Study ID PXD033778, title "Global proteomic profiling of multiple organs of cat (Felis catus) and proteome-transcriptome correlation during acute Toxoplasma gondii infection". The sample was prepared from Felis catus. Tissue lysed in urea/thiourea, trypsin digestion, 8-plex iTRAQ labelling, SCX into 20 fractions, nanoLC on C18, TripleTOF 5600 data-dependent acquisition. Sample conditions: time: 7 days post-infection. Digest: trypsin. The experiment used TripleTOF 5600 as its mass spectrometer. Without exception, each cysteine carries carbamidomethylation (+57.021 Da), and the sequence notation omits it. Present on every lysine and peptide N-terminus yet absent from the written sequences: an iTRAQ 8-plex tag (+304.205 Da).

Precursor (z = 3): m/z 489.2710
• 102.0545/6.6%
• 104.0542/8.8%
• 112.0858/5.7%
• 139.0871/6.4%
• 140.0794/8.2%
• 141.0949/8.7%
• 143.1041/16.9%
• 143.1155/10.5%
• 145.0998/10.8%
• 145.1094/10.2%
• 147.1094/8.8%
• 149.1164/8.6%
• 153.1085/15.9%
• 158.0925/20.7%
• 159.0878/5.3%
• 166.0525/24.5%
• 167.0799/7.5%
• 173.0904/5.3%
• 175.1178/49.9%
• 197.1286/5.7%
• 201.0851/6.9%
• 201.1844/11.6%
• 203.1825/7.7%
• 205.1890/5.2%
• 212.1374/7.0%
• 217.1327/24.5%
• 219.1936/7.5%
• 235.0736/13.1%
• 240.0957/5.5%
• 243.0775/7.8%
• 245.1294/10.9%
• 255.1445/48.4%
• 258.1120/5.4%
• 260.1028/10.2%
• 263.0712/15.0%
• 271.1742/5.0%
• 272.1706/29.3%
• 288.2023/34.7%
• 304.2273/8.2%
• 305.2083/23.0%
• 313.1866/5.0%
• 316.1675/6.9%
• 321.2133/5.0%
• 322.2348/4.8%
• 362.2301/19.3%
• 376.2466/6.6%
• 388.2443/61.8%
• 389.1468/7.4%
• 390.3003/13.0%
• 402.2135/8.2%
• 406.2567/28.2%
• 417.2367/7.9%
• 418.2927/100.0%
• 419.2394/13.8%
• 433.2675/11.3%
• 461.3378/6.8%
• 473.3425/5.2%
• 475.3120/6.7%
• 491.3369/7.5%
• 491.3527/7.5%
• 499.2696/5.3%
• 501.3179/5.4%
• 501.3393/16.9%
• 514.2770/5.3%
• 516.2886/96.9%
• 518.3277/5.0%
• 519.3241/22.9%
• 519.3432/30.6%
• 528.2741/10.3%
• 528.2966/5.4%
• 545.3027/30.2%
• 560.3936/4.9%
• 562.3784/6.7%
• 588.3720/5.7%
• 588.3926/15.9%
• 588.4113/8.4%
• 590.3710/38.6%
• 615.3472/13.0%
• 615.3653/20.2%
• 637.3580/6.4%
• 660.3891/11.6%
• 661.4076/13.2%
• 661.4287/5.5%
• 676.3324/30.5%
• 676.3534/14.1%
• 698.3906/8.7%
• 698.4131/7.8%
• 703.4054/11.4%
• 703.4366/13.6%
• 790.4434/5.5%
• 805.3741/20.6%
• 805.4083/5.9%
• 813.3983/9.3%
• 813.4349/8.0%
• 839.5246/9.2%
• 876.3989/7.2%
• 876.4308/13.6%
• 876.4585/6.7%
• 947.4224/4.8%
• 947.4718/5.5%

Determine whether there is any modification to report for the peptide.
None.

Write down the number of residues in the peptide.
It has 10 residues.

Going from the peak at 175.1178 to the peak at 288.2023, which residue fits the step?
The residue mass of leucine or isoleucine (L/I) is 113.0841, which matches the gap of 113.0845.

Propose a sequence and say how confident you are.
- TLAAEMQELR, probability 90%

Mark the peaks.
* 175.1178 = y1
* 288.2023 = y2
* 545.3027 = y4
* 676.3534 = y5
* 805.3741 = y6
* 876.4308 = y7
* 947.4718 = y8
* 406.2567 = b1
* 519.3432 = b2
* 590.3710 = b3
* 661.4287 = b4
* 158.0925 = y1-NH3
* 271.1742 = y2-NH3
* 528.2741 = y4-NH3
* 501.3393 = b2-H2O
* 491.3527 = a2
* 562.3784 = a3
* 389.1468 = int. EMQ
* 102.0545 = E immonium
* 104.0542 = M immonium
* 112.0858 = R-NH3 immonium

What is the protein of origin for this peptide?
DBC1/CARP1 catalytically inactive NUDIX hydrolase domain-containing protein (CCAR2, A0ABI8A8M2), residues 851 to 860.